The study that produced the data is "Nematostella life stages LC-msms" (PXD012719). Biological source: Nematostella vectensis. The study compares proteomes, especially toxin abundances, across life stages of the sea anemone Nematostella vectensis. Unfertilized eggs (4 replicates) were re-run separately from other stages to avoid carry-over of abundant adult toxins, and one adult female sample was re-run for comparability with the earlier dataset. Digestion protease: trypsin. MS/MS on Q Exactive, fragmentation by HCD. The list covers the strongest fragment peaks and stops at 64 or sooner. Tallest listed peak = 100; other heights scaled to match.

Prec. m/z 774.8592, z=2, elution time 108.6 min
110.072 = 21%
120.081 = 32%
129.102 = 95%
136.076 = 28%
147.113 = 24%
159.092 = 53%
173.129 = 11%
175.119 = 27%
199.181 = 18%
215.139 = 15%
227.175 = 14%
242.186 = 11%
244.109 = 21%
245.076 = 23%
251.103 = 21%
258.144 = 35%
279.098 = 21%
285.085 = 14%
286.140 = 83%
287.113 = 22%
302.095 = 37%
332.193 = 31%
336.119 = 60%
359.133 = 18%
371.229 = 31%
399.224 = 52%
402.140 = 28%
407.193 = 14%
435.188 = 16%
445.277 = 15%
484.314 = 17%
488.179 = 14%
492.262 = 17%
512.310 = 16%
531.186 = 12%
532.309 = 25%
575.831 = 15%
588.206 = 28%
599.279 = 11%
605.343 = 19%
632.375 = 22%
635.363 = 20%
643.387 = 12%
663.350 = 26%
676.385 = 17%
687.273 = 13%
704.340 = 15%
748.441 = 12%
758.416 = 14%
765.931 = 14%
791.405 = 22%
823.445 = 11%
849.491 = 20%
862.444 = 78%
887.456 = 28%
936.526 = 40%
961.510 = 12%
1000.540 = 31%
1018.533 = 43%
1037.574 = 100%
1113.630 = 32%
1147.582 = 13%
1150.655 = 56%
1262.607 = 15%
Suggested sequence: (+43.01)-GWDEGVAQMSLGQK - highly likely
PTMs: carbamylation on the N-terminus
Share of listed intensity explained: 40%
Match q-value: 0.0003
Measured neutral mass: 1547.704 Da
Residues the ladder does not order: G1-W2, G12-Q13
Ions assigned: 129.102 y1-18 | 147.113 y1 | 159.092 immonium W | 258.144 y2-17 | 286.140 int. EGV | 287.113 b2 | 332.193 y3 | 402.140 b3 | 445.277 y4 | 488.179 int. WDEG | 531.186 b4 | 532.309 y5 | 588.206 b5 | 663.350 y6 | 687.273 b6 | 791.405 y7 | 862.444 y8 | 961.510 y9 | 1018.533 y10 | 1147.582 y11 | 1262.607 y12